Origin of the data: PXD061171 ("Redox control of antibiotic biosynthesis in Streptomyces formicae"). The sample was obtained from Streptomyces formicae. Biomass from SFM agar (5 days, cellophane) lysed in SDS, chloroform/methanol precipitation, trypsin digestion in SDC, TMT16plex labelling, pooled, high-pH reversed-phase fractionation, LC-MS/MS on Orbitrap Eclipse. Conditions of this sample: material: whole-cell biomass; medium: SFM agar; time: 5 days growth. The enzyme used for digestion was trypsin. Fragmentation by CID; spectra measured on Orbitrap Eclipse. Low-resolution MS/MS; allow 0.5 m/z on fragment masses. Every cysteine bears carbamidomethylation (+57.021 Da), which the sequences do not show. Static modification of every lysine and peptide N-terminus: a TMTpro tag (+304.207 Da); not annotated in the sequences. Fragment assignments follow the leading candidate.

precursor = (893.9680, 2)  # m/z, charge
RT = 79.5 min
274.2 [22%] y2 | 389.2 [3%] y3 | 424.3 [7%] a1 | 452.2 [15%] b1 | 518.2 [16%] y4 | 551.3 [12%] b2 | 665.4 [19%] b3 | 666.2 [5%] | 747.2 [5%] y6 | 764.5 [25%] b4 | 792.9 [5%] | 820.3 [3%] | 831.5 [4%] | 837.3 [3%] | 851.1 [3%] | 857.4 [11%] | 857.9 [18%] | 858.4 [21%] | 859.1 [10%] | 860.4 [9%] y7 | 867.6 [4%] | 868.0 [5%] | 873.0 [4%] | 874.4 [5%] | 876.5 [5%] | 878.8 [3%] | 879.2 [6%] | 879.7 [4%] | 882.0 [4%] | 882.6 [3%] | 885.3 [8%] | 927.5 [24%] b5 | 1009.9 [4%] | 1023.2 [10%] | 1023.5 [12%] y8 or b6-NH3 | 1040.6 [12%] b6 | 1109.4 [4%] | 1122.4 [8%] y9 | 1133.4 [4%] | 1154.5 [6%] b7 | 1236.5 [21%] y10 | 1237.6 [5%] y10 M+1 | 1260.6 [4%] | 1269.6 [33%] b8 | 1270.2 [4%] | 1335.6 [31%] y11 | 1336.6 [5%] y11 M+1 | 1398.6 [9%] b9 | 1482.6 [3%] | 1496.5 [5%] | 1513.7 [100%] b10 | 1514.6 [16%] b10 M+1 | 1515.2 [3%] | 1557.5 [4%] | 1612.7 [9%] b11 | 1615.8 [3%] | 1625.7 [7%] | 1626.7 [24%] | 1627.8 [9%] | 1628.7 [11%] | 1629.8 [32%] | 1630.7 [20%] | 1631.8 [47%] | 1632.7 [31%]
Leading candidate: FVNVYLNDEDVR - 99%
Modifications: only the fixed ones | Explained intensity: 54% | Bonds covered: 11 of 11 | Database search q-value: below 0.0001 | Precursor neutral mass: 1785.921 Da